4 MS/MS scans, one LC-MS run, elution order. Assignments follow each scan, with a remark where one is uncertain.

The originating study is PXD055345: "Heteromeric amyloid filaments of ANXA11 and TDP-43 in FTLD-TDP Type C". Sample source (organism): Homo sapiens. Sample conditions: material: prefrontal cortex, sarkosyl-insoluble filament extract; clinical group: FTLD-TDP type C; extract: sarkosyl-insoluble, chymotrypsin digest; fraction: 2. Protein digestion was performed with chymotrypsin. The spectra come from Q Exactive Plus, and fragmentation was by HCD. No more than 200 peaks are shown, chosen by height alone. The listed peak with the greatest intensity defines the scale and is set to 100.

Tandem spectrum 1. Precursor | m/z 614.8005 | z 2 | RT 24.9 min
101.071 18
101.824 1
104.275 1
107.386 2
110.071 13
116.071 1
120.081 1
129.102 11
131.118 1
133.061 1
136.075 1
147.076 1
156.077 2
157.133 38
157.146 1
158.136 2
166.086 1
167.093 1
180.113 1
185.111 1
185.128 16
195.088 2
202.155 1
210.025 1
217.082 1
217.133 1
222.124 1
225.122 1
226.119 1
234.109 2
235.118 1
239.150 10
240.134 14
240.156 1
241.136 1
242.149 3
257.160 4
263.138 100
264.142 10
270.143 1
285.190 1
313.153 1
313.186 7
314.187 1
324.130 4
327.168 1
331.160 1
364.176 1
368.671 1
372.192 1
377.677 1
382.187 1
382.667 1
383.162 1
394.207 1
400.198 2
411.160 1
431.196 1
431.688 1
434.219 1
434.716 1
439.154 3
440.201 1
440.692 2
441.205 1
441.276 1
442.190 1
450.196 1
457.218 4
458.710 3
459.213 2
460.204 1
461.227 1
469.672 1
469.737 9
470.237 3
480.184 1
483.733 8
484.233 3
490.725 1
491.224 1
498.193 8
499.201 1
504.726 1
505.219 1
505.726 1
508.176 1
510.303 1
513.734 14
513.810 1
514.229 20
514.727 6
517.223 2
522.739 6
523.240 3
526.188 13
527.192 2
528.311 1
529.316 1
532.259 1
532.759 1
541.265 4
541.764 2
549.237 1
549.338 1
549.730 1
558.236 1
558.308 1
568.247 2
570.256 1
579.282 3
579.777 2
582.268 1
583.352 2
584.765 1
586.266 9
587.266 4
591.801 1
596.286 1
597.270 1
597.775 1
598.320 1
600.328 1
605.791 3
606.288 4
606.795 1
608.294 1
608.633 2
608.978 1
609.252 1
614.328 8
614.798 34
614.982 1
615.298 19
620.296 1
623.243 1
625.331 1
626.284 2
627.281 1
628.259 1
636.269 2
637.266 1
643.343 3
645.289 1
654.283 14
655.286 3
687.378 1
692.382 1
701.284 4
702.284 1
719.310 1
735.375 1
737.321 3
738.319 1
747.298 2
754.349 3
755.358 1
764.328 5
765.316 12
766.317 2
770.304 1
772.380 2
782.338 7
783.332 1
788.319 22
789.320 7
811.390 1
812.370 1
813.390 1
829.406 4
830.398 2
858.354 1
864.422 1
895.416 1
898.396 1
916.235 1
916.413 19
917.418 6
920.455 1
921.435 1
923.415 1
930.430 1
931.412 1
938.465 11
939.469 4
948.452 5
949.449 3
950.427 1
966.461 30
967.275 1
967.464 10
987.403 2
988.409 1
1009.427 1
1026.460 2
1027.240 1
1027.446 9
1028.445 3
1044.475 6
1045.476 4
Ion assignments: none made
Assignment: unassigned

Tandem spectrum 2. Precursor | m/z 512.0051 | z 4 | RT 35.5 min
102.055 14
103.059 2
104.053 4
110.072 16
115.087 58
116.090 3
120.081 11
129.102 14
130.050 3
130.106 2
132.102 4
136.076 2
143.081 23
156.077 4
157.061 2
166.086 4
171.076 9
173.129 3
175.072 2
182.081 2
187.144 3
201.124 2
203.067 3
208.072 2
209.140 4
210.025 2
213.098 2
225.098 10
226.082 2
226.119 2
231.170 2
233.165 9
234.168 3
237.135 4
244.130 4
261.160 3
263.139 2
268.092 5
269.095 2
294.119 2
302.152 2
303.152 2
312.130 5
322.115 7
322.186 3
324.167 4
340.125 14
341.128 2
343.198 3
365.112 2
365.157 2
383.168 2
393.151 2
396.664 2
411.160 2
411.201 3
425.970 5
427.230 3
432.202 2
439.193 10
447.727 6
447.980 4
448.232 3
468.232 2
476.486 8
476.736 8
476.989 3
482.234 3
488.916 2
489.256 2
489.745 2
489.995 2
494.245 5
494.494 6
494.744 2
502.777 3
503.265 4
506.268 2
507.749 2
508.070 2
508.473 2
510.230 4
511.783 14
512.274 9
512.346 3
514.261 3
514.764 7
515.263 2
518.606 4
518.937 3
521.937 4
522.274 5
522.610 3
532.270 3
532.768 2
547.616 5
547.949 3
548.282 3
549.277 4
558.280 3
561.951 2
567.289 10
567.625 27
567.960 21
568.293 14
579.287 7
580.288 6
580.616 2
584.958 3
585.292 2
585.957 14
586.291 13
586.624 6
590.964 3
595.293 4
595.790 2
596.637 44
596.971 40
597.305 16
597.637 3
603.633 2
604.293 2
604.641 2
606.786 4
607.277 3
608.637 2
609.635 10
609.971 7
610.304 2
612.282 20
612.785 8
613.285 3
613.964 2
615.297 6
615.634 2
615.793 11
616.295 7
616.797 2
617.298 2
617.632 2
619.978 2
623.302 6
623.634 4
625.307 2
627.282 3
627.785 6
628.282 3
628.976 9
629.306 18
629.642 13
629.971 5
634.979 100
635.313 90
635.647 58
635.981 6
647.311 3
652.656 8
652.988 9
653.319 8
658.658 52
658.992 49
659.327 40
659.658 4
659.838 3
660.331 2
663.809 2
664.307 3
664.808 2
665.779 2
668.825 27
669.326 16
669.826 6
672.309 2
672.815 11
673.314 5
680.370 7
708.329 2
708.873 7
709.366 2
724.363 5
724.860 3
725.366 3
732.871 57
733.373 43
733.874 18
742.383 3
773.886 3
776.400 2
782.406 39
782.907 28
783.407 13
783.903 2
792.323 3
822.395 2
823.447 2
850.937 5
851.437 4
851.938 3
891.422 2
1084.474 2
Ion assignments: 166.086 y1 +F, 322.186 y2 +R, 226.119 y3++ +E, 579.287 y5 +GA, 708.329 y6 +E, 532.270 y9++ +QRA, 612.282 y10++ +C(+57.02), 668.825 y11++ +I, 732.871 y12++ +K, 488.916 y12+++, 782.406 y13++ +V, 521.937 y13+++, 850.937 y14++ +H, 567.625 y14+++, 596.637 y15+++ +S, 447.727 y15++++, 634.979 y16+++ +D, 476.486 y16++++, 658.658 y17+++ +A, 494.245 y17++++, 143.081 b2 +AA, 724.363 y12-NH3++, 773.886 y13-NH3++, 625.307 b11-NH3++, 115.087 a2, 507.749 parent-NH3++++, 175.072 internal-DS-CO, 203.067 internal-DS, 209.140 internal-HV-CO, 225.098 internal-SH, 237.135 internal-HV, 322.115 internal-DSH-H2O, 324.167 internal-SHV, 340.125 internal-DSH, 411.160 internal-ADSH, 439.193 internal-DSHV, 558.280 internal-IC(+57.02)QR, 102.055 E immonium, 110.072 H immonium, 120.081 F immonium, 103.059 E immonium 13C, 116.090 a2 13C, 341.128 internal-DSH 13C, 447.980 y15++++ 13C, 448.232 y15++++ 13C2, 476.736 y16++++ 13C, 476.989 y16++++ 13C2, 494.494 y17++++ 13C, 494.744 y17++++ 13C2, 522.274 y13+++ 13C, 522.610 y13+++ 13C2, 532.768 y9++ 13C, 567.960 y14+++ 13C, 568.293 y14+++ 13C2, 596.971 y15+++ 13C, 597.305 y15+++ 13C2, 597.637 y15+++ 13C3, 612.785 y10++ 13C, 613.285 y10++ 13C2, 635.313 y16+++ 13C, 635.647 y16+++ 13C2, 635.981 y16+++ 13C3, 658.992 y17+++ 13C, 659.327 y17+++ 13C2, 659.658 y17+++ 13C3, 669.326 y11++ 13C, 669.826 y11++ 13C2, 724.860 y12-NH3++ 13C, 725.366 y12-NH3++ 13C2, 733.373 y12++ 13C, 733.874 y12++ 13C2, 782.907 y13++ 13C, 783.407 y13++ 13C2, 783.903 y13++ 13C3, 851.437 y14++ 13C, 851.938 y14++ 13C2
Assignment: AADSHVKIC(+57.02)QRAEGAERF (very strong, 99%)
Intensity explained: 69%; Bonds covered: 14 of 17; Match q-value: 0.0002

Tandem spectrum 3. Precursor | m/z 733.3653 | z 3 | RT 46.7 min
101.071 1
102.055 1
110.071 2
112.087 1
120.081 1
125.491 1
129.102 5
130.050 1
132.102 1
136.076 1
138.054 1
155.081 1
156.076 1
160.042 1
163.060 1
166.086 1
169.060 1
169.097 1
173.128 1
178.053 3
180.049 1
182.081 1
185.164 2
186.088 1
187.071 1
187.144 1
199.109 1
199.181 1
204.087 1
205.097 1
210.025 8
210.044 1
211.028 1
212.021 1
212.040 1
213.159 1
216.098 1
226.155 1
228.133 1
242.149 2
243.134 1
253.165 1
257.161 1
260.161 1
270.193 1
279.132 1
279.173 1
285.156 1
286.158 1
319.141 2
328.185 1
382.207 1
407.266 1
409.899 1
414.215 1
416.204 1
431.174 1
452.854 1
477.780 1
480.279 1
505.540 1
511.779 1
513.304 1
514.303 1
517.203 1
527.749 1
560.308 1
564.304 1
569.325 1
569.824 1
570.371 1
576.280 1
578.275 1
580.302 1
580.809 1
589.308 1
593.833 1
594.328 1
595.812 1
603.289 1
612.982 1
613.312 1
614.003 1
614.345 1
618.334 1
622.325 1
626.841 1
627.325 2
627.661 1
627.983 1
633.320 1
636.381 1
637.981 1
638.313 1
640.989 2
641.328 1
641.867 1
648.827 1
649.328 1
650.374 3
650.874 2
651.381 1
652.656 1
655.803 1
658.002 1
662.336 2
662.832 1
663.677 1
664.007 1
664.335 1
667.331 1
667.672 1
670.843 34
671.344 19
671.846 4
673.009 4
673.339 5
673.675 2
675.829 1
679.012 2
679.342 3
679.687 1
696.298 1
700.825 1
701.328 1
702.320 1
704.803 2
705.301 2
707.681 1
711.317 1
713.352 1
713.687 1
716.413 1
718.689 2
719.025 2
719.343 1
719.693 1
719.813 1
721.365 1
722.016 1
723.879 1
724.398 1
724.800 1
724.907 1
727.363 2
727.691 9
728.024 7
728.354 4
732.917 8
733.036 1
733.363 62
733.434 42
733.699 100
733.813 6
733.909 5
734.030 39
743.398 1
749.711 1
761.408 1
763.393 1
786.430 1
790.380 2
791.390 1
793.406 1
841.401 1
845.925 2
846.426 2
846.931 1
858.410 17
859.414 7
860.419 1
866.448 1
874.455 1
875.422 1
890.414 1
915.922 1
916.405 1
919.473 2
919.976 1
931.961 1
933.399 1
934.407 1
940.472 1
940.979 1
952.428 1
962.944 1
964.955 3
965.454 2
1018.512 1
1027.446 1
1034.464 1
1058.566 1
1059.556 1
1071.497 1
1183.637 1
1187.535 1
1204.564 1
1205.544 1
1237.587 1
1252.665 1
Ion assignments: 182.081 y1 +Y, 319.141 y2 +H, 713.352 y5 +HTR, 1071.497 y8 +EQT, 670.843 y10++ +LR, 964.955 y15++, 270.193 b2 +IR, 614.345 b5 +VNM, 858.410 b7 +ED, 564.304 b9++ +LR, 940.472 b15++, 662.336 y10-NH3++, 253.165 b2-NH3, 931.961 b15-NH3++, 727.363 parent-H2O+++, 727.691 parent-NH3+++, 733.363 parent+++, 101.071 Q immonium, 102.055 E immonium, 110.071 H immonium, 112.087 R-NH3 immonium, 136.076 Y immonium, 662.832 y10-NH3++ 13C, 671.344 y10++ 13C, 671.846 y10++ 13C2, 728.024 parent-NH3+++ 13C, 728.354 parent-NH3+++ 13C2, 733.699 parent+++ 13C, 734.030 parent+++ 13C2, 859.414 b7 13C, 860.419 b7 13C2, 940.979 b15++ 13C, 965.454 y15++ 13C
Assignment: IRVNMEDLREQTHTRHY (strong, 90%)
Intensity explained: 61%; Bonds covered: 7 of 16; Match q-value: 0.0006
Likely also present: VIDSC(+57.02)KQKVKLF [z=2] - 166.086 y1, 213.159 b2, 279.173 y2, 328.185 b3, 407.266 y3, 1058.566 b9, 1252.665 y10

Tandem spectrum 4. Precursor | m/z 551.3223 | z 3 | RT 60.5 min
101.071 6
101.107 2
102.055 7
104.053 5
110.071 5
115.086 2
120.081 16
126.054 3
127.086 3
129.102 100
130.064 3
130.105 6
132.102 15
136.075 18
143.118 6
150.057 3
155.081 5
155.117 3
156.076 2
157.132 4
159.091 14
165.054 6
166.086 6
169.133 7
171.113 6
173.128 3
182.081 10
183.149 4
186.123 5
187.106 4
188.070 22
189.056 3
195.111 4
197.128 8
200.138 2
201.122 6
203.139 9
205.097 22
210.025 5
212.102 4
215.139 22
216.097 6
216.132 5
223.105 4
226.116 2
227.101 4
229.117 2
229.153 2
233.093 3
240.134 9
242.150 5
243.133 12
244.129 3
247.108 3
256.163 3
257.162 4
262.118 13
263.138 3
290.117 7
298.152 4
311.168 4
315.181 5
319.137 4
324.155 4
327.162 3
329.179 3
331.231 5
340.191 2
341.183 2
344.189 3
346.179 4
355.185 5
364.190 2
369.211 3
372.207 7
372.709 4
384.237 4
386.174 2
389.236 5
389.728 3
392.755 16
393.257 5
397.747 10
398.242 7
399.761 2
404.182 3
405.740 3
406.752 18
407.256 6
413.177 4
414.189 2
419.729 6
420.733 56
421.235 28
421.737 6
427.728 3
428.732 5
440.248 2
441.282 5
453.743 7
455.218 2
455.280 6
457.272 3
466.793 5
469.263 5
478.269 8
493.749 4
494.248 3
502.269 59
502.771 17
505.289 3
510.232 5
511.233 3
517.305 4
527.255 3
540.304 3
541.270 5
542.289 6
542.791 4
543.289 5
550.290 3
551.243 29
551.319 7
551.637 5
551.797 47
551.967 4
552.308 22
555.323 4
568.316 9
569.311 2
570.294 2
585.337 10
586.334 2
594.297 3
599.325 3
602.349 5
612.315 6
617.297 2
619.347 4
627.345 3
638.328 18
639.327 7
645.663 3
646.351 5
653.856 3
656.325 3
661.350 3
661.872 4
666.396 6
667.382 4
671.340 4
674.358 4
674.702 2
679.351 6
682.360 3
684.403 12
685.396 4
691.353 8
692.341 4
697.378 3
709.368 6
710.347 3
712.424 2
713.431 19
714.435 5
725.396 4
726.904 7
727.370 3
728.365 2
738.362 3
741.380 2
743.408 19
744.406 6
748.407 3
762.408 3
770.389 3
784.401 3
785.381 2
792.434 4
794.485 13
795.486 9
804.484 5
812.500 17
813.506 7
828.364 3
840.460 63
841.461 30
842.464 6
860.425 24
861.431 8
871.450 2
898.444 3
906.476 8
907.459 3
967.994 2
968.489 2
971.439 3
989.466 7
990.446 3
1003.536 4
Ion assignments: 132.102 y1 +L, 203.139 y2 +A, 331.231 y3 +K, 517.305 y4 +W, 646.351 y5 +E, 743.408 y6 +P, 372.207 y6++, 840.460 y7 +P, 420.733 y7++, 216.132 b2 +KS, 344.189 b3 +Q, 457.272 b4 +L, 585.337 b5 +Q, 713.431 b6 +K, 812.500 b7 +V, 406.752 b7++, 455.280 b8++ +P, 725.396 y6-H2O, 327.162 b3-NH3, 440.248 b4-NH3, 568.316 b5-NH3, 794.485 b7-H2O, 397.747 b7-H2O++, 398.242 b7-NH3++, 101.107 a1, 551.319 parent+++, 311.168 internal-SQL-H2O, 324.155 internal-PPE, 329.179 internal-SQL, 510.232 internal-PPEW, 612.315 internal-PEWKA, 638.328 internal-PPEWK, 709.368 internal-PPEWKA, 101.071 Q immonium, 102.055 E immonium, 159.091 W immonium, 372.709 y6++ 13C, 407.256 b7++ 13C, 421.235 y7++ 13C, 421.737 y7++ 13C2, 511.233 internal-PPEW 13C, 639.327 internal-PPEWK 13C, 714.435 b6 13C, 744.406 y6 13C, 795.486 b7-H2O 13C, 813.506 b7 13C, 841.461 y7 13C, 842.464 y7 13C2
Assignment: KSQLQKVPPEWKAL (very strong, 99%)
Intensity explained: 34%; Bonds covered: 12 of 13; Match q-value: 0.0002